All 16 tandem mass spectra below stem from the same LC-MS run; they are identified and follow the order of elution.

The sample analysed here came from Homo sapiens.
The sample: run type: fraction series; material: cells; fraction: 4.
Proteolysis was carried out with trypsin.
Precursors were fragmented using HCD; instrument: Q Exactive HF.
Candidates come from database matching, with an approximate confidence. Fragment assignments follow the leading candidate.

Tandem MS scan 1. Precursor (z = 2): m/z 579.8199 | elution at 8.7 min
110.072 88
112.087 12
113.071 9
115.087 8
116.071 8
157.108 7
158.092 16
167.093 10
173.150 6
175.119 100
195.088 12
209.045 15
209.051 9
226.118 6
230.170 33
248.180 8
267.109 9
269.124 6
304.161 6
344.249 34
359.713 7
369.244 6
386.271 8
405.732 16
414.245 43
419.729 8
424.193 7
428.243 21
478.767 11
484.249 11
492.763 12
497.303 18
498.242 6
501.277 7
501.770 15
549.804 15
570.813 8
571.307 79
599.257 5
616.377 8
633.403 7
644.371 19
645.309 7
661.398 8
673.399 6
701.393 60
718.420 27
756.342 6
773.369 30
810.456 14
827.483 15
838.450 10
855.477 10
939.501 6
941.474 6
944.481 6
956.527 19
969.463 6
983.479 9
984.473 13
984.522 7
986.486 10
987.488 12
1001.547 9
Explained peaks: 175.119 -> y1; 304.161 -> y2; 498.242 -> y4; 645.309 -> y5; 773.369 -> y7; 386.271 -> b1; 661.398 -> b4; 718.420 -> b5; 359.713 -> b5++; 855.477 -> b6; 428.243 -> b6++; 984.522 -> b7; 492.763 -> b7++; 157.108 -> y1-H2O; 158.092 -> y1-NH3; 424.193 -> y3-NH3; 756.342 -> y7-NH3; 497.303 -> b3-NH3; 644.371 -> b4-NH3; 701.393 -> b5-NH3; 838.450 -> b6-NH3; 419.729 -> b6-NH3++; 484.249 -> b7-NH3++; 633.403 -> a4; 827.483 -> a6; 956.527 -> a7; 570.813 -> p-H2O++; 571.307 -> p-NH3++; 167.093 -> internal GH-CO; 195.088 -> internal GH; 267.109 -> internal HE; 110.072 -> imm. H; 112.087 -> imm. R-NH3; 230.170 -> cleaved tag
Leading candidate: (tmt)-RGAFGHER
Confidence: very high
Modified residues: a TMT 6/10/11-plex tag on the N-terminus | Error: -0.4 ppm | Matched intensity: 68% | Bond coverage: 6 of 7 | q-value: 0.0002 | Organism: Homo sapiens | Stretches of unproven order: G2-A3

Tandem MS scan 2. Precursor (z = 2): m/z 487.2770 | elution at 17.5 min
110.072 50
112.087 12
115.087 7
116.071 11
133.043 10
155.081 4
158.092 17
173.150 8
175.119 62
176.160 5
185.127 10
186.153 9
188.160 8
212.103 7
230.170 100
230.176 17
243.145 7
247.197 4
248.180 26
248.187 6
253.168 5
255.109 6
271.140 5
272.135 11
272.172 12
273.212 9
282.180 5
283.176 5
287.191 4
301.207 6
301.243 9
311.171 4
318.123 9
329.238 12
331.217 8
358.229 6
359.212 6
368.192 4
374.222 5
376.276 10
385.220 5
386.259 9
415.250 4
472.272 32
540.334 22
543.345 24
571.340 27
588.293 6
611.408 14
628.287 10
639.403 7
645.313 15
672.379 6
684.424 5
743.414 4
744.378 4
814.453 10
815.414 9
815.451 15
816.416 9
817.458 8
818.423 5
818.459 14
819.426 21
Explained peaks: 175.119 -> y1; 588.293 -> y5; 645.313 -> y6; 329.238 -> b1; 386.259 -> b2; 540.334 -> b4; 639.403 -> b5; 158.092 -> y1-NH3; 318.123 -> y2-NH3; 628.287 -> y6-NH3; 301.243 -> a1; 611.408 -> a5; 212.103 -> internal GPG; 311.171 -> internal GPGV; 112.087 -> imm. R-NH3; 133.043 -> imm. C(cam); 230.170 -> cleaved tag
Leading candidate: (tmt)-VGPGVC(cam)R
Confidence: high
Modified residues: a TMT 6/10/11-plex tag on the N-terminus and carbamidomethylation on C6 | Error: +1.7 ppm | Matched intensity: 40% | Bond coverage: 5 of 6 | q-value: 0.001 | Organism: Homo sapiens | Stretches of unproven order: P3-G4

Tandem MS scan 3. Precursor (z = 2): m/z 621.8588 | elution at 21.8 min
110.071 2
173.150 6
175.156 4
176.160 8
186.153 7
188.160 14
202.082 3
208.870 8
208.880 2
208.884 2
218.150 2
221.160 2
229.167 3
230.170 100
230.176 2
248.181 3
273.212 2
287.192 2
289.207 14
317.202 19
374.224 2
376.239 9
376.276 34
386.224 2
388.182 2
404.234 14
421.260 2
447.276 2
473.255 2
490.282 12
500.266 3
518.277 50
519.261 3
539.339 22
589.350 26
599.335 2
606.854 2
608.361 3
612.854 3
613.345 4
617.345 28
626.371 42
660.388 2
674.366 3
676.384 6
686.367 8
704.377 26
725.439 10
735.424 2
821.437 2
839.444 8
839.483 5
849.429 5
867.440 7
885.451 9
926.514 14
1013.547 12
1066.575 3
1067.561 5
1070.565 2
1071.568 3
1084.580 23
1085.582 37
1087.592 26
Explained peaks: 376.276 -> y1; 539.339 -> y2; 626.371 -> y3; 725.439 -> y4; 839.483 -> y5; 926.514 -> y6; 317.202 -> b1; 404.234 -> b2; 518.277 -> b3; 617.345 -> b4; 704.377 -> b5; 867.440 -> b6; 608.361 -> y3-H2O; 386.224 -> b2-H2O; 500.266 -> b3-H2O; 599.335 -> b4-H2O; 686.367 -> b5-H2O; 849.429 -> b6-H2O; 289.207 -> a1; 376.239 -> a2; 490.282 -> a3; 589.350 -> a4; 676.384 -> a5; 839.444 -> a6; 612.854 -> p-H2O++; 613.345 -> p-NH3++; 202.082 -> internal SN; 388.182 -> internal SNVS; 230.170 -> cleaved tag
Leading candidate: (tmt)-SSNVSYK(tmt)
Confidence: very high
Modified residues: a TMT 6/10/11-plex tag on the N-terminus and a TMT 6/10/11-plex tag on K7 | Error: +0.7 ppm | Matched intensity: 70% | Bond coverage: 6 of 6 | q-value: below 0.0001 | Organism: Homo sapiens | Stretches of unproven order: none

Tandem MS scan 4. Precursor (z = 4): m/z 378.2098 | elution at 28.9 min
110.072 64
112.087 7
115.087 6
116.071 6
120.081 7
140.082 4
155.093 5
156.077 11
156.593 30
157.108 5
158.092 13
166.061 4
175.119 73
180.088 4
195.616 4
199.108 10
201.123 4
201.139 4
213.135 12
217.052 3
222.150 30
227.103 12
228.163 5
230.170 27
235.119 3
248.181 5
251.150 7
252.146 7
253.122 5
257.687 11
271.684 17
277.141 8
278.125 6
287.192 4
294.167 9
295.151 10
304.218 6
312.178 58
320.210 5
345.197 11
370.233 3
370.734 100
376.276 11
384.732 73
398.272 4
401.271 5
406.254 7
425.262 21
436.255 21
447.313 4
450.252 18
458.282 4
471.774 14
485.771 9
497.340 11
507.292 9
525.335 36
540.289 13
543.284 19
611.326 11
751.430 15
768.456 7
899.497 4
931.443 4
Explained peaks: 175.119 -> y1; 312.178 -> y2; 156.593 -> y2++; 425.262 -> y3; 213.135 -> y3++; 540.289 -> y4; 611.326 -> y5; 287.192 -> b1; 222.150 -> b2++; 271.684 -> b3++; 320.210 -> b4++; 768.456 -> b5; 384.732 -> b5++; 899.497 -> b6; 450.252 -> b6++; 485.771 -> b7++; 543.284 -> b8++; 157.108 -> y1-H2O; 158.092 -> y1-NH3; 294.167 -> y2-H2O; 295.151 -> y2-NH3; 525.335 -> b3-NH3; 751.430 -> b5-NH3; 199.108 -> internal PE-CO; 227.103 -> internal PE; 251.150 -> internal LH; 110.072 -> imm. H; 112.087 -> imm. R-NH3; 230.170 -> cleaved tag
Leading candidate: (tmt)-GRVPEMADLHR
Confidence: very high
Modified residues: a TMT 6/10/11-plex tag on the N-terminus | Error: +1.1 ppm | Matched intensity: 65% | Bond coverage: 10 of 10 | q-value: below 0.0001 | Organism: Homo sapiens | Stretches of unproven order: none

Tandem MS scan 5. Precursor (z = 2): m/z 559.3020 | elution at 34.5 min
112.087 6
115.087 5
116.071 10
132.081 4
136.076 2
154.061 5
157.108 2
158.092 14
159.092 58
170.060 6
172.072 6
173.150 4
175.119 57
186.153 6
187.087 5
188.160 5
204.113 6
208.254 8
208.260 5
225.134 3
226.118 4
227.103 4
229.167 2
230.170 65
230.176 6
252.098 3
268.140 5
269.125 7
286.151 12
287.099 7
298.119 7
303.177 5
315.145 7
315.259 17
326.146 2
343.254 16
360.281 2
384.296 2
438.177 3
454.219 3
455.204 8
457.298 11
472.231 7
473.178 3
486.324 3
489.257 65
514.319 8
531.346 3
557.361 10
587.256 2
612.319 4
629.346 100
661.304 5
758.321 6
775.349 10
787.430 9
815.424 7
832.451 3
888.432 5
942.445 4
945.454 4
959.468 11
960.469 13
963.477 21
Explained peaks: 175.119 -> y1; 303.177 -> y2; 489.257 -> y3; 661.304 -> y5; 775.349 -> y6; 343.254 -> b1; 457.298 -> b2; 514.319 -> b3; 629.346 -> b4; 815.424 -> b5; 157.108 -> y1-H2O; 158.092 -> y1-NH3; 286.151 -> y2-NH3; 472.231 -> y3-NH3; 587.256 -> y4-NH3; 758.321 -> y6-NH3; 612.319 -> b4-NH3; 315.259 -> a1; 486.324 -> a3; 787.430 -> a5; 172.072 -> internal NG; 287.099 -> internal NGD; 315.145 -> internal WQ; 473.178 -> internal NGDW; 112.087 -> imm. R-NH3; 159.092 -> imm. W; 230.170 -> cleaved tag
Leading candidate: (tmt)-INGDWQR
Confidence: very high
Modified residues: a TMT 6/10/11-plex tag on the N-terminus | Error: +1.4 ppm | Matched intensity: 71% | Bond coverage: 6 of 6 | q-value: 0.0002 | Organism: Homo sapiens | Stretches of unproven order: none

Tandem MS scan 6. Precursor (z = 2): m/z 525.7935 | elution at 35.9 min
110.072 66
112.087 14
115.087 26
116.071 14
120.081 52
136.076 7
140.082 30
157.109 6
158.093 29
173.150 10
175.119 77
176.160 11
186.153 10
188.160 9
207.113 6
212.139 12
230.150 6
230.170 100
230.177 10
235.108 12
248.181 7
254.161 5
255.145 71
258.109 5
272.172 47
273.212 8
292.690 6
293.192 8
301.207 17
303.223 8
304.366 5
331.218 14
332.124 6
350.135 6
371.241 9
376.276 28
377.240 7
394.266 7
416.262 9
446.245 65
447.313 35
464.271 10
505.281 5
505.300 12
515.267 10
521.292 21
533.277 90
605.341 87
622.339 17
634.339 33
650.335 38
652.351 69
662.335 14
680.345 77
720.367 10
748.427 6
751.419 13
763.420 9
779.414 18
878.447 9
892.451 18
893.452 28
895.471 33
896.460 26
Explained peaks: 175.119 -> y1; 272.172 -> y2; 371.241 -> y3; 605.341 -> y5; 720.367 -> y6; 331.218 -> b1; 446.245 -> b2; 533.277 -> b3; 680.345 -> b4; 779.414 -> b5; 157.109 -> y1-H2O; 158.093 -> y1-NH3; 254.161 -> y2-H2O; 255.145 -> y2-NH3; 515.267 -> b3-H2O; 662.335 -> b4-H2O; 303.223 -> a1; 505.281 -> a3; 652.351 -> a4; 751.419 -> a5; 207.113 -> internal SF-CO; 235.108 -> internal SF; 332.124 -> internal DSF-H2O; 350.135 -> internal DSF; 112.087 -> imm. R-NH3; 120.081 -> imm. F; 230.170 -> cleaved tag
Leading candidate: (tmt)-TDSFVPR
Confidence: very high
Modified residues: a TMT 6/10/11-plex tag on the N-terminus | Error: +1.5 ppm | Matched intensity: 60% | Bond coverage: 6 of 6 | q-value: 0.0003 | Organism: Homo sapiens | Stretches of unproven order: none

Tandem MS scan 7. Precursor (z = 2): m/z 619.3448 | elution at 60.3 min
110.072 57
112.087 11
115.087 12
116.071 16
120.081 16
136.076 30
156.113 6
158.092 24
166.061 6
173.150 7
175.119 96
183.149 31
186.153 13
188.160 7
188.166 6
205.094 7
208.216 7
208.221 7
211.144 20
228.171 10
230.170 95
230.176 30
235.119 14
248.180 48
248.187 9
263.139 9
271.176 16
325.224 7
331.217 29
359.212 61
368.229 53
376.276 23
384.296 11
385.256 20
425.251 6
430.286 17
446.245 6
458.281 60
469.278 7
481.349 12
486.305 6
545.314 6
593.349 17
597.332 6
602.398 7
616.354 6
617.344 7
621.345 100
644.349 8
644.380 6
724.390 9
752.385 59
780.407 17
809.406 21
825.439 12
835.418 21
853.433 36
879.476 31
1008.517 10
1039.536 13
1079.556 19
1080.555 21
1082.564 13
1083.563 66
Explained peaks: 175.119 -> y1; 385.256 -> y3; 486.305 -> y4; 617.344 -> y5; 780.407 -> y6; 879.476 -> y7; 359.212 -> b1; 458.281 -> b2; 621.345 -> b3; 752.385 -> b4; 853.433 -> b5; 158.092 -> y1-NH3; 271.176 -> y2-NH3; 368.229 -> y3-NH3; 469.278 -> y4-NH3; 835.418 -> b5-H2O; 331.217 -> a1; 430.286 -> a2; 593.349 -> a3; 724.390 -> a4; 825.439 -> a5; 183.149 -> internal PL-CO; 211.144 -> internal PL; 263.139 -> internal VY; 112.087 -> imm. R-NH3; 136.076 -> imm. Y; 230.170 -> cleaved tag
Leading candidate: (tmt)-EVYMTPLR
Confidence: very high
Modified residues: a TMT 6/10/11-plex tag on the N-terminus | Error: +0.9 ppm | Matched intensity: 62% | Bond coverage: 6 of 7 | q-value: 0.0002 | Organism: Homo sapiens | Stretches of unproven order: P6-L7

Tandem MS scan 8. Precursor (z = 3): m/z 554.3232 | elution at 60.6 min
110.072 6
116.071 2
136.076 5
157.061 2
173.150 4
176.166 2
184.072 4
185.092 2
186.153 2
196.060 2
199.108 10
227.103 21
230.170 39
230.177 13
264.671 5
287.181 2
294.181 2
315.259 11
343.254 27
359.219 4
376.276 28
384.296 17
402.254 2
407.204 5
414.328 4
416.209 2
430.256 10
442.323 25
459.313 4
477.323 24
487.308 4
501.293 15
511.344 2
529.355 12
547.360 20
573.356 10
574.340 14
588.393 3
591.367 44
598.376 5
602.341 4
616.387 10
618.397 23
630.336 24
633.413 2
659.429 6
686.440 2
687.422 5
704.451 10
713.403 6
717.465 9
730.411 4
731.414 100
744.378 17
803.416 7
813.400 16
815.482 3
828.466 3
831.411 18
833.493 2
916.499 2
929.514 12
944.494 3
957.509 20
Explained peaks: 376.276 -> y1; 477.323 -> y2; 591.367 -> y3; 704.451 -> y4; 833.493 -> y5; 343.254 -> b1; 442.323 -> b2; 529.355 -> b3; 616.387 -> b4; 731.414 -> b5; 828.466 -> b6; 957.509 -> b7; 459.313 -> y2-H2O; 573.356 -> y3-H2O; 574.340 -> y3-NH3; 287.181 -> y3-H2O++; 686.440 -> y4-H2O; 687.422 -> y4-NH3; 815.482 -> y5-H2O; 511.344 -> b3-H2O; 598.376 -> b4-H2O; 713.403 -> b5-H2O; 315.259 -> a1; 414.328 -> a2; 588.393 -> a4; 929.514 -> a7; 199.108 -> internal PE-CO; 227.103 -> internal PE; 230.170 -> cleaved tag
Leading candidate: (tmt)-LVSSDPEINTK(tmt)
Confidence: very high
Modified residues: a TMT 6/10/11-plex tag on the N-terminus and a TMT 6/10/11-plex tag on K11 | Error: +1.7 ppm | Matched intensity: 63% | Bond coverage: 10 of 10 | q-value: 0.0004 | Organism: Homo sapiens | Stretches of unproven order: none

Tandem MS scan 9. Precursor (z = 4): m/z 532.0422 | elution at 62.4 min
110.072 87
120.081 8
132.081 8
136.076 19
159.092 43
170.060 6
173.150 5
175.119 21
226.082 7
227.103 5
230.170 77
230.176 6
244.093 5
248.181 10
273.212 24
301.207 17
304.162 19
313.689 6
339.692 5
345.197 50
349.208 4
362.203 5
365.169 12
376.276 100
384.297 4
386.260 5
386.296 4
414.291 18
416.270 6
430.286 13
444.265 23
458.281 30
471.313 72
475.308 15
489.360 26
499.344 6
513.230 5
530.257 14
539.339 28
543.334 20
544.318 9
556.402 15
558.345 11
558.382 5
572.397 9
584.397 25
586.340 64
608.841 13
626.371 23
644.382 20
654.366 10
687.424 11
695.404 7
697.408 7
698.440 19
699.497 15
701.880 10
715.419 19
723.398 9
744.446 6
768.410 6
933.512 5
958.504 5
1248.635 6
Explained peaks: 175.119 -> y1; 304.162 -> y2; 530.257 -> y4; 444.265 -> y5++; 544.318 -> y7++; 608.841 -> y8++; 701.880 -> y9++; 345.197 -> b1; 458.281 -> b2; 586.340 -> b3; 723.398 -> b4; 362.203 -> b4++; 513.230 -> y4-NH3; 430.286 -> a2; 558.345 -> a3; 695.404 -> a4; 558.382 -> internal SLK(tmt); 687.424 -> internal ESLK(tmt); 110.072 -> imm. H; 159.092 -> imm. W; 230.170 -> cleaved tag
Leading candidate: (tmt)-DIQHWESLK(tmt)PEER
Confidence: very high
Modified residues: a TMT 6/10/11-plex tag on the N-terminus and a TMT 6/10/11-plex tag on K9 | Error: +1.3 ppm | Matched intensity: 45% | Bond coverage: 10 of 12 | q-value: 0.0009 | Organism: Homo sapiens | Stretches of unproven order: S7-L8, P10-E11
Probable second peptide in the scan: (tmt)-ALGLNENDYK(tmt) (3+, m/z 532.30): 376.276 -> y1; 414.291 -> b2; 471.313 -> b3; 539.339 -> y2; 584.397 -> b4; 654.366 -> y3; 698.440 -> b5; 768.410 -> y4

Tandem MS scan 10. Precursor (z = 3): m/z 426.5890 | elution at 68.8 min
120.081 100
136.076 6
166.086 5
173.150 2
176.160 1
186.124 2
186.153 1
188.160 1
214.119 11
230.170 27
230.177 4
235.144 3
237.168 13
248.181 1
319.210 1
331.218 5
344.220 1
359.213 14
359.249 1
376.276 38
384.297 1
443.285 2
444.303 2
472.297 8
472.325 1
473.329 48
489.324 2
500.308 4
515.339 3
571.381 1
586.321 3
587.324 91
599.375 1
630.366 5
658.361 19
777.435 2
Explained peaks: 376.276 -> y1; 473.329 -> y2; 237.168 -> y2++; 359.213 -> b1; 472.297 -> b2; 587.324 -> b3; 658.361 -> b4; 359.249 -> y1-NH3; 331.218 -> a1; 444.303 -> a2; 630.366 -> a4; 120.081 -> imm. F; 230.170 -> cleaved tag
Leading candidate: (tmt)-ELDAFPK(tmt)
Confidence: very high
Modified residues: a TMT 6/10/11-plex tag on the N-terminus and a TMT 6/10/11-plex tag on K7 | Error: +1.5 ppm | Matched intensity: 85% | Bond coverage: 6 of 6 | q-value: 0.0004 | Organism: Homo sapiens | Stretches of unproven order: none

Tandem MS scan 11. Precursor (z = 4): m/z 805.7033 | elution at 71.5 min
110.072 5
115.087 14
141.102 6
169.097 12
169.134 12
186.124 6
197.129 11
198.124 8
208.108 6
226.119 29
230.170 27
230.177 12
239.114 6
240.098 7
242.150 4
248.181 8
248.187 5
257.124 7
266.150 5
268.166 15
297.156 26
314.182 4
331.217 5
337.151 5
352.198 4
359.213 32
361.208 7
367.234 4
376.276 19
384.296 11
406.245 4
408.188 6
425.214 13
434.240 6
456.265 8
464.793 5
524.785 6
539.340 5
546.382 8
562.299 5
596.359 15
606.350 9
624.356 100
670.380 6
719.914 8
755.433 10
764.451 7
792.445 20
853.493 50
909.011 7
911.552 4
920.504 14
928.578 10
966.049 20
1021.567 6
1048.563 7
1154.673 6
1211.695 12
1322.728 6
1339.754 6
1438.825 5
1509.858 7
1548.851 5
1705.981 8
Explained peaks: 376.276 -> y1; 928.578 -> y6; 464.793 -> y6++; 1154.673 -> y8; 1211.695 -> y9; 606.350 -> y9++; 1339.754 -> y10; 670.380 -> y10++; 1438.825 -> y11; 719.914 -> y11++; 1509.858 -> y12; 755.433 -> y12++; 1705.981 -> y14; 853.493 -> y14++; 966.049 -> y16++; 359.213 -> b1; 456.265 -> b2; 624.356 -> b4; 792.445 -> b6; 920.504 -> b7; 1048.563 -> b8; 911.552 -> y6-NH3; 1322.728 -> y10-NH3; 909.011 -> y15-NH3++; 1021.567 -> y17-NH3++; 331.217 -> a1; 596.359 -> a4; 764.451 -> a6; 141.102 -> internal PA-CO; 169.097 -> internal PA; 169.134 -> internal PV-CO; 197.129 -> internal PV; 198.124 -> internal QP-CO; 226.119 -> internal QP; 242.150 -> internal QL; 257.124 -> internal QQ; 266.150 -> internal PPA; 268.166 -> internal PVA; 297.156 -> internal PAQ; 367.234 -> internal PVAV; 425.214 -> internal PAQQ; 434.240 -> internal PPAPA; 562.299 -> internal PPAPAQ; 230.170 -> cleaved tag
Leading candidate: (tmt)-EPPAPAQQLQPQPVAVQGPEPARVEK(tmt)
Confidence: very high
Modified residues: a TMT 6/10/11-plex tag on the N-terminus and a TMT 6/10/11-plex tag on K26 | Error: +0.7 ppm | Matched intensity: 82% | Bond coverage: 15 of 25 | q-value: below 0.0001 | Organism: Homo sapiens | Stretches of unproven order: P3-A4, P5-A6, L9-Q10, P11-Q12, P13-V14, P19-E20, P21-E25

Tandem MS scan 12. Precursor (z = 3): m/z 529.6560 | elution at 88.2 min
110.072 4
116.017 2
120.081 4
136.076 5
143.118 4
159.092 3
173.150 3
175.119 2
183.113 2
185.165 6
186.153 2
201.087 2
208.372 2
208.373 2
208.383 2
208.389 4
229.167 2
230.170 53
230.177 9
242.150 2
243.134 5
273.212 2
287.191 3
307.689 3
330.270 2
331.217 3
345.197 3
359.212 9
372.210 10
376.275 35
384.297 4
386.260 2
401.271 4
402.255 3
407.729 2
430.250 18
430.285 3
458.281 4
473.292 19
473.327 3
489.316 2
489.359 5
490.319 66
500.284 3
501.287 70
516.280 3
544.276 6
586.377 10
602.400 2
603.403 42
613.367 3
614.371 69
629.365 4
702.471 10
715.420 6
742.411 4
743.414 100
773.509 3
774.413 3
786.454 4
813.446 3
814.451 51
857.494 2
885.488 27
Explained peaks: 376.275 -> y1; 490.319 -> y2; 603.403 -> y3; 702.471 -> y4; 773.509 -> y5; 359.212 -> b1; 430.250 -> b2; 501.287 -> b3; 614.371 -> b4; 743.414 -> b5; 814.451 -> b6; 885.488 -> b7; 586.377 -> y3-NH3; 331.217 -> a1; 402.255 -> a2; 473.292 -> a3; 715.420 -> a5; 786.454 -> a6; 857.494 -> a7; 201.087 -> internal EA; 242.150 -> internal AAV; 243.134 -> internal LE; 230.170 -> cleaved tag
Leading candidate: (tmt)-EAALEAAVLNK(tmt)
Confidence: very high
Modified residues: a TMT 6/10/11-plex tag on the N-terminus and a TMT 6/10/11-plex tag on K11 | Error: +1.0 ppm | Matched intensity: 81% | Bond coverage: 10 of 10 | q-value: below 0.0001 | Organism: Homo sapiens | Stretches of unproven order: none

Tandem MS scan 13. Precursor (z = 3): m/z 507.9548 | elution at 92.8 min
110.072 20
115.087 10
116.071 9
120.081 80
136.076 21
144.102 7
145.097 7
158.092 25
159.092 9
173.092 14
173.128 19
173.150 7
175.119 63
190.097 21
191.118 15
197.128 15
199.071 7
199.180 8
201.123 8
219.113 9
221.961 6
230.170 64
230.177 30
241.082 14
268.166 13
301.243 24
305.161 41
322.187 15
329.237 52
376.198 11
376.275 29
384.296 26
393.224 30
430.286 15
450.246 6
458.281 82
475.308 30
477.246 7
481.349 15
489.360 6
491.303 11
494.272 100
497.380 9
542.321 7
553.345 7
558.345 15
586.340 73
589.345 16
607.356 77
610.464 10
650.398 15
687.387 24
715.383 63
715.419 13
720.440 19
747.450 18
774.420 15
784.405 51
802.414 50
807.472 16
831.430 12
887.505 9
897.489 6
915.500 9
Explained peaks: 175.119 -> y1; 322.187 -> y2; 393.224 -> y3; 494.272 -> y4; 607.356 -> y5; 720.440 -> y6; 807.472 -> y7; 329.237 -> b1; 458.281 -> b2; 586.340 -> b3; 715.383 -> b4; 802.414 -> b5; 915.500 -> b6; 158.092 -> y1-NH3; 305.161 -> y2-NH3; 376.198 -> y3-NH3; 477.246 -> y4-NH3; 589.345 -> y5-H2O; 784.405 -> b5-H2O; 897.489 -> b6-H2O; 301.243 -> a1; 430.286 -> a2; 558.345 -> a3; 687.387 -> a4; 774.420 -> a5; 887.505 -> a6; 145.097 -> internal TA-CO; 173.092 -> internal TA; 173.128 -> internal SL-CO; 191.118 -> internal AF-CO; 201.123 -> internal SL; 219.113 -> internal AF; 120.081 -> imm. F; 230.170 -> cleaved tag
Leading candidate: (tmt)-VEQESLLTAFR
Confidence: very high
Modified residues: a TMT 6/10/11-plex tag on the N-terminus | Error: +1.6 ppm | Matched intensity: 73% | Bond coverage: 10 of 10 | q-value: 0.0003 | Organism: Homo sapiens | Stretches of unproven order: none

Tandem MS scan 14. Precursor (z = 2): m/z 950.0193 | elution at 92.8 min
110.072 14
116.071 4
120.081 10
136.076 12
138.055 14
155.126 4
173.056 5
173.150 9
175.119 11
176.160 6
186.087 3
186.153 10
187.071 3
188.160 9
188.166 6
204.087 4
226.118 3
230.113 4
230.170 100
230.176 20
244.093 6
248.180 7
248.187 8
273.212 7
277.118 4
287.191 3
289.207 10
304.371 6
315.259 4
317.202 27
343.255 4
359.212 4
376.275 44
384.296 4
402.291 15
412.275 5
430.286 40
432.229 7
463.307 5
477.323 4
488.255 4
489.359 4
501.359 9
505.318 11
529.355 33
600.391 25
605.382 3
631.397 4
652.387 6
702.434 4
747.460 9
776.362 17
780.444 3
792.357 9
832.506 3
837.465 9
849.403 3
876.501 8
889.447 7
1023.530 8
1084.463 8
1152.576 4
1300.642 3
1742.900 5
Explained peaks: 376.275 -> y1; 505.318 -> y2; 652.387 -> y3; 780.444 -> y4; 837.465 -> y5; 1023.530 -> y7; 1152.576 -> y8; 317.202 -> b1; 430.286 -> b2; 529.355 -> b3; 600.391 -> b4; 747.460 -> b5; 876.501 -> b6; 412.275 -> b2-H2O; 289.207 -> a1; 402.291 -> a2; 501.359 -> a3; 186.087 -> internal GQ; 187.071 -> internal EG; 244.093 -> internal GEG; 277.118 -> internal FE; 120.081 -> imm. F; 230.170 -> cleaved tag
Leading candidate: (tmt)-SLVAFEGEGQFEK(tmt)
Confidence: very high
Modified residues: a TMT 6/10/11-plex tag on the N-terminus and a TMT 6/10/11-plex tag on K13 | Error: +2.6 ppm | Matched intensity: 59% | Bond coverage: 11 of 12 | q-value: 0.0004 | Organism: Homo sapiens | Stretches of unproven order: G7-E8

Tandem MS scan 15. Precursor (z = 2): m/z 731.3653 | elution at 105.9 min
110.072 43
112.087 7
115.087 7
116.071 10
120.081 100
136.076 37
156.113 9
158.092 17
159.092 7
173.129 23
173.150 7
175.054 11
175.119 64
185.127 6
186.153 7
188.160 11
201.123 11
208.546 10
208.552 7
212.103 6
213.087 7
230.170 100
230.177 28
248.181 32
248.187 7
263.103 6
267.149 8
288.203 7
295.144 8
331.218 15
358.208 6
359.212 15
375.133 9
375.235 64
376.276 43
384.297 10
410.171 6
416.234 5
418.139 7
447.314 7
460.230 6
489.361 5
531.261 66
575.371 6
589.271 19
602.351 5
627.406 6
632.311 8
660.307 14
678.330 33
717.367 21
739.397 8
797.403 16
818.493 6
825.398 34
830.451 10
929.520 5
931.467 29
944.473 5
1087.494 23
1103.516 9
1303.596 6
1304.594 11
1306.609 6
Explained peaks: 175.119 -> y1; 288.203 -> y2; 375.235 -> y3; 931.467 -> y7; 1103.516 -> y9; 359.212 -> b1; 416.234 -> b2; 531.261 -> b3; 678.330 -> b4; 825.398 -> b5; 1087.494 -> b7; 158.092 -> y1-NH3; 358.208 -> y3-NH3; 331.218 -> a1; 797.403 -> a5; 173.129 -> internal SL-CO; 201.123 -> internal SL; 263.103 -> internal DF; 267.149 -> internal FF-CO; 295.144 -> internal FF; 410.171 -> internal DFF; 112.087 -> imm. R-NH3; 120.081 -> imm. F; 230.170 -> cleaved tag
Leading candidate: (tmt)-EGDFFFDSLR
Confidence: very high
Modified residues: a TMT 6/10/11-plex tag on the N-terminus | Error: +1.5 ppm | Matched intensity: 58% | Bond coverage: 8 of 9 | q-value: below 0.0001 | Organism: Homo sapiens | Stretches of unproven order: F6-D7

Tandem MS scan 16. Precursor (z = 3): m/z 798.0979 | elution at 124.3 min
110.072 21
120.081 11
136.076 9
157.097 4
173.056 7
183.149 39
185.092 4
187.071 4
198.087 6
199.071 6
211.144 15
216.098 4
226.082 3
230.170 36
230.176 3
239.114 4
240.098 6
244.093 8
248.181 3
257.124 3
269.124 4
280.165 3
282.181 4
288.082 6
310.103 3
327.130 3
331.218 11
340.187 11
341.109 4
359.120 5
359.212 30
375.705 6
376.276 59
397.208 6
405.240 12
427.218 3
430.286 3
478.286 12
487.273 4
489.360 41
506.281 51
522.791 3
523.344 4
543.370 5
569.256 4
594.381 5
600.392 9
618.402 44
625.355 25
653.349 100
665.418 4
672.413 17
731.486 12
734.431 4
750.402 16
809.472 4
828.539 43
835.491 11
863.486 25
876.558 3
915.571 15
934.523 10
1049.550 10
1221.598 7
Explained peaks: 376.276 -> y1; 489.360 -> y2; 618.402 -> y3; 731.486 -> y4; 828.539 -> y5; 915.571 -> y6; 359.212 -> b1; 506.281 -> b2; 653.349 -> b3; 750.402 -> b4; 863.486 -> b5; 934.523 -> b6; 1049.550 -> b7; 1221.598 -> b9; 600.392 -> y3-H2O; 331.218 -> a1; 478.286 -> a2; 625.355 -> a3; 835.491 -> a5; 157.097 -> internal SP-CO; 173.056 -> internal DG; 183.149 -> internal PI-CO; 185.092 -> internal SP; 187.071 -> internal AD; 198.087 -> internal QS-H2O; 211.144 -> internal PI; 216.098 -> internal QS; 244.093 -> internal DQ; 257.124 -> internal QQ; 282.181 -> internal PIA; 288.082 -> internal DGD; 340.187 -> internal PIE; 359.120 -> internal ADGD; 397.208 -> internal PIAD; 427.218 -> internal SPIE; 569.256 -> internal PIADGD; 120.081 -> imm. F; 230.170 -> cleaved tag
Leading candidate: (tmt)-EFFPIADGDQQSPIEIK(tmt)
Confidence: very high
Modified residues: a TMT 6/10/11-plex tag on the N-terminus and a TMT 6/10/11-plex tag on K17 | Error: -0.4 ppm | Matched intensity: 83% | Bond coverage: 14 of 16 | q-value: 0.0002 | Organism: Homo sapiens | Stretches of unproven order: G8-D9